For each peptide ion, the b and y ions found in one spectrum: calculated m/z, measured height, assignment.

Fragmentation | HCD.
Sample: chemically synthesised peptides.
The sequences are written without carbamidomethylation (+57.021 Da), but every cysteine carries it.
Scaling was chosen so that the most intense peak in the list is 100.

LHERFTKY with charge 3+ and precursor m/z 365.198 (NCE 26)
182.081[27] (y1)
251.150[19] (b2)
310.176[9] (y2)
357.700[2] (y5 2+)
380.193[2] (b3)
392.709[6] (b6 2+)
422.222[23] (y6 2+)
456.756[5] (b7 2+)
490.751[100] (y7 2+)
714.393[6] (y5)
784.410[3] (b6)
843.436[15] (y6)

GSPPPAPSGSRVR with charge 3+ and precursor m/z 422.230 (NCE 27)
145.061[5] (b2)
175.119[2] (y1)
242.114[1] (b3)
379.717[8] (y7 2+)
415.236[5] (y8 2+)
463.762[79] (y9 2+)
512.288[100] (y10 2+)
560.815[29] (y11 2+)
758.427[2] (y7)
926.517[1] (y9)

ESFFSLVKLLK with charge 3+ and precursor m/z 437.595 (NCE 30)
147.113[27] (y1)
251.192[3] (y4 2+)
260.197[10] (y2)
300.726[6] (y5 2+)
357.268[23] (y6 2+)
373.281[18] (y3)
400.784[85] (y7 2+)
474.318[100] (y8 2+)
501.376[32] (y4)
547.852[20] (y9 2+)
591.368[4] (y10 2+)
600.444[60] (y5)
713.528[31] (y6)
800.560[66] (y7)
947.629[13] (y8)

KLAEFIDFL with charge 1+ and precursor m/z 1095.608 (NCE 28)
313.223[7] (b3)
442.266[23] (b4)
589.334[47] (b5)
702.419[87] (b6)
783.392[4] (y6)
817.445[100] (b7)
854.429[3] (y7)
964.514[73] (b8)
967.513[4] (y8)

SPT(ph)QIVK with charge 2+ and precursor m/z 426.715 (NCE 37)
147.113[100] (y1)
185.092[24] (b2)
244.166[7] (y4 2+)
246.181[38] (y2)
359.265[14] (y3)
366.106[3] (b3)
383.199[12] (y6 2+)
487.324[23] (y4)
494.165[9] (b4)

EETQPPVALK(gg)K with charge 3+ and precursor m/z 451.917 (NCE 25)
147.113[2] (y1)
251.671[1] (y3 2+)
259.092[4] (b2)
287.190[3] (y4 2+)
360.140[1] (b3)
385.250[13] (y6 2+)
389.251[8] (y2)
433.777[100] (y7 2+)
488.199[11] (b4)
502.335[10] (y3)
573.372[38] (y4)
585.251[10] (b5)
672.440[10] (y5)
682.304[4] (b6)
769.493[15] (y6)
781.373[2] (b7)
866.546[9] (y7)

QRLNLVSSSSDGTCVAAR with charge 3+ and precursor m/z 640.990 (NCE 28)
175.119[11] (y1)
246.156[14] (y2)
288.650[6] (y5 2+)
313.193[19] (b5 2+)
317.193[25] (y3)
362.727[17] (b6 2+)
406.243[19] (b7 2+)
416.262[17] (y4)
512.294[17] (b4)
576.292[42] (y5)
625.378[100] (b5)
677.340[17] (y6)
724.446[64] (b6)
734.361[64] (y7)
811.478[22] (b7)
849.388[47] (y8)
898.510[14] (b8)
936.420[44] (y9)
985.543[11] (b9)
1023.452[22] (y10)
1110.484[11] (y11)
1197.516[36] (y12)

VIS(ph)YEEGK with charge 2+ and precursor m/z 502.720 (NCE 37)
147.113[27] (y1)
204.134[100] (y2)
213.160[21] (b2)
333.177[79] (y3)
380.158[6] (b3)
462.219[37] (y4)
625.283[32] (y5)
672.264[2] (b5)
792.281[14] (y6)

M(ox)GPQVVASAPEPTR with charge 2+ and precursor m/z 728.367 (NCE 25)
175.119[2] (y1)
205.064[2] (b2)
302.117[2] (b3)
373.219[18] (y3)
430.175[15] (b4)
502.262[2] (y4)
529.244[43] (b5)
599.315[46] (y5)
626.338[39] (y12 2+)
628.312[25] (b6)
670.352[22] (y6)
699.349[15] (b7)
757.384[40] (y7)
786.381[8] (b8)
828.421[86] (y8)
857.419[11] (b9)
927.489[100] (y9)
1026.558[24] (y10)
1083.514[5] (b11)
1154.616[4] (y11)
1251.669[2] (y12)
1308.691[5] (y13)

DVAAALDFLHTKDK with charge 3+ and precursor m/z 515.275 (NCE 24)
147.113[1] (y1)
215.103[17] (b2)
286.140[6] (b3)
357.177[2] (b4)
502.264[2] (y8 2+)
558.806[6] (y9 2+)
594.325[17] (y10 2+)
628.341[2] (y5)
629.843[24] (y11 2+)
665.362[100] (y12 2+)
888.494[2] (y7)
1003.521[2] (y8)

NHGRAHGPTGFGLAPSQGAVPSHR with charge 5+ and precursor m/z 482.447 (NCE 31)
175.119[9] (y1)
248.635[20] (y4 2+)
252.109[8] (b2)
312.178[3] (y2)
345.849[3] (y10 3+)
365.678[7] (b7 2+)
397.192[2] (b12 3+)
399.210[9] (y3)
414.205[2] (b8 2+)
426.228[3] (y8 2+)
464.728[4] (b9 2+)
465.232[3] (b4)
469.744[5] (y9 2+)
493.239[22] (b10 2+)
496.263[78] (y4)
518.270[29] (y10 2+)
536.269[2] (b5)
553.789[9] (y11 2+)
566.773[12] (b11 2+)
581.620[2] (b18 3+)
595.284[100] (b12 2+)
638.322[16] (b20 3+)
638.841[5] (y13 2+)
651.826[32] (b13 2+)
666.368[4] (y6)
673.328[11] (b6)
687.345[18] (b14 2+)
723.390[22] (y7)
730.349[4] (b7)
779.387[1] (b16 2+)
851.448[7] (y8)
938.480[12] (y9)